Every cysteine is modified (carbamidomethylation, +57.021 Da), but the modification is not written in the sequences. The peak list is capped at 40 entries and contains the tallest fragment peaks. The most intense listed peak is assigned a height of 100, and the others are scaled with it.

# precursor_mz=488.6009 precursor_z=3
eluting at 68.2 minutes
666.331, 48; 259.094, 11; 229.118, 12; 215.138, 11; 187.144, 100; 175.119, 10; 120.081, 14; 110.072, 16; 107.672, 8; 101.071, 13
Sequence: TLVEELLPQHER
Match confidence: 90%
Molecular formula: C64H106N18O21
Theoretical neutral mass: 1462.7780 Da
Mass error: +2.0 ppm
Intensity explained: 91%
Bond coverage: 3 of 11
Precursor neutral mass: 1462.781 Da
Stretches of unproven order: T1-L2, V3-L7, P8-E11
Peaks accounted for: immonium Q (101.071), immonium H (110.072), y1 (175.119), a2 (187.144), b2 (215.138), VE internal (229.118), EE internal (259.094), y5 (666.331)

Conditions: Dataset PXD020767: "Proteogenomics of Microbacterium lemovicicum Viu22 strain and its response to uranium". Sample source (organism): Microbacterium sp. LEw-1055. Protein cleavage by trypsin. Analysis was carried out on Q Exactive HF.